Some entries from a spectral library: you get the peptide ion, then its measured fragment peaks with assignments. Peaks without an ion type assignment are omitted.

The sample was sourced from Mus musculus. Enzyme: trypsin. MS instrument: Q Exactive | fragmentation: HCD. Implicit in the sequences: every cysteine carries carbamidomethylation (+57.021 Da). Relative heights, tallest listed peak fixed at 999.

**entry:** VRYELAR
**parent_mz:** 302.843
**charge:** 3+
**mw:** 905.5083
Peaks
(72.08 937) = imm V; (84.04 196) = imm E-H2O;
(86.10 999) = imm L/I; (102.05 231) = imm E;
(112.09 79) = imm R-NH3; (120.08 71) = b2-NH3++;
(136.08 707) = imm Y; (157.11 35) = y1-H2O+;
(158.09 157) = y1-NH3+; (175.12 529) = y1+;
(185.13 39) = internal LA; (229.13 156) = y2-NH3+;
(239.15 594) = b2-NH3+; (246.16 669) = y2+;
(256.18 388) = b2+; (265.12 76) = internal YE-CO;
(293.11 43) = internal YE; (359.24 375) = y3+;
(391.24 72) = a3+; (395.22 144) = y6-H2O++;
(395.72 58) = y6-NH3++; (404.23 325) = y6++;
(419.24 99) = b3+; (449.21 66) = internal RYE;
(470.27 180) = y4-H2O+; (488.28 56) = y4+;
(520.29 152) = a4+; (548.28 221) = b4+;
(651.34 46) = y5+
Probability: 99%

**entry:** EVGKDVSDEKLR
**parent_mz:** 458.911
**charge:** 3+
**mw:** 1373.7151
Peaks
(102.05 231) = a1+; (112.09 44) = imm R-NH3;
(158.09 56) = y1-NH3+; (169.10 75) = internal VS-H2O;
(175.12 577) = y1+; (186.12 519) = internal GK;
(187.11 236) = internal VS; (199.11 67) = b4-NH3++;
(200.14 90) = y3-NH3++; (201.12 849) = a2+;
(203.07 45) = internal SD; (208.65 84) = y3++;
(211.11 142) = b2-H2O+; (215.10 62) = internal DV;
(229.12 50) = b2+; (264.17 999) = y4-H2O++;
(273.17 180) = y4++; (288.20 578) = y2+;
(301.15 194) = internal GKD; (330.69 100) = y5++;
(374.20 173) = y6++; (382.87 95) = y10+++;
(396.22 50) = b4-H2O+; (400.22 102) = internal VGKD;
(416.30 412) = y3+; (423.74 73) = y7++;
(452.91 313) = precursor-H2O+++; (481.25 163) = y8++;
(511.25 385) = b5-H2O+; (527.33 76) = y4-H2O+;
(545.30 61) = y9++; (545.34 366) = y4+;
(573.81 353) = y10++; (610.32 182) = b6-H2O+;
(660.37 323) = y5+; (729.39 63) = y6-H2O+;
(747.40 620) = y6+; (812.38 150) = b8-H2O+;
(846.46 205) = y7+; (961.49 341) = y8+
Probability: 99%

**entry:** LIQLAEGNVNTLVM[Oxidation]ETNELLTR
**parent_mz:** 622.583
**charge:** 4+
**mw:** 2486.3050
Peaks
(175.12 288) = y1+; (199.18 725) = a2+;
(227.17 297) = b2+; (276.17 408) = y2+;
(355.23 669) = b3+; (389.25 999) = y3+;
(468.32 204) = b4+; (502.33 913) = y4+;
(631.37 406) = y5+; (725.42 245) = b7+;
(745.42 882) = y6+; (846.46 399) = y7+;
(975.51 350) = y8+; (1157.60 259) = y10-CH4SO+;
(1221.60 398) = y10+
Probability: 99%